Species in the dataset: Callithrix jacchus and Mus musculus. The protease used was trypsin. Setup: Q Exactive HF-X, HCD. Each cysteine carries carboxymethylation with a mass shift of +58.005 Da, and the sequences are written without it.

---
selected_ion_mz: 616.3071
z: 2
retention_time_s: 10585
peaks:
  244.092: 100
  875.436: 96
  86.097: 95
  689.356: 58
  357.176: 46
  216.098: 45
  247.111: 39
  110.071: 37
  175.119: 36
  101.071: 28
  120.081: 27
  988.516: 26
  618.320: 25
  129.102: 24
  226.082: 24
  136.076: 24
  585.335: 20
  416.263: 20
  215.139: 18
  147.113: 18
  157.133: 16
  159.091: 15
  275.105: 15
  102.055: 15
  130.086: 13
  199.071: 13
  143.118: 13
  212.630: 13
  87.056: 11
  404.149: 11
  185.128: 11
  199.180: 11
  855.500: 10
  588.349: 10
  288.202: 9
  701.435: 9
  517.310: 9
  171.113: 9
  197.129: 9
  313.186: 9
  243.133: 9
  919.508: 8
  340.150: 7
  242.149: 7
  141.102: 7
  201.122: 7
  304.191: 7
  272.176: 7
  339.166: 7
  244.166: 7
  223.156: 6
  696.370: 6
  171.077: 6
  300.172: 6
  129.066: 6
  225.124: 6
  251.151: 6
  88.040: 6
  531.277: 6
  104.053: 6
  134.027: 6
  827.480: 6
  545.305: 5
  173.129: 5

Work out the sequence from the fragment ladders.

The precursor's neutral mass is 1230.600 Da, given m/z 616.3071 and charge 2+.

Beginning at water plus a proton (19.018), read the y ions from the C-terminus:
y1 175.119: +156.101 = R
y2 288.202: +113.083 = L/I
y3 416.263: +128.061 = Q
y5 618.320: +202.057 = a mass that would fit D + S
y6 689.356: +71.036 = A
y7 875.436: +186.080 = W
y8 988.516: +113.080 = L/I
Interval from the last y ion to the full peptide (MH+): 243.09 = a mass that would fit D + Q, or E + N, or G + W

b series, read from the N-terminus, starting from a proton (1.007):
b2 244.092: +243.085 = a mass that would fit D + Q, or E + N, or G + W
b3 357.176: +113.084 = L/I

Sequence with mass gaps: {243.085}LWA{202.057}QLR. Any L could be I.

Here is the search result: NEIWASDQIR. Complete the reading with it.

243.085 Da is NE, whose residues add up to 243.086.
202.057 Da is SD, whose residues add up to 202.059.
Total: 1230.599 Da calculated, 1230.600 Da from the precursor.

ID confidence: 99%
What each peak is: b2 (244.092), y7 (875.436), immonium L/I (86.097), y6 (689.356), b3 (357.176), a2 (216.098), y1 (175.119), immonium Q (101.071), y8 (988.516), y5 (618.320), b2-H2O (226.082), y3 (416.263), int(EI-CO) (215.139), immonium W (159.091), immonium E (102.055), a1 (87.056), y2 (288.202), int(EI) (243.133), b3-NH3 (340.150), int(QI) (242.149), int(IW-CO) (272.176), b3-H2O (339.166), int(IW) (300.172), int(EI-H2O) (225.124), immonium D (88.040)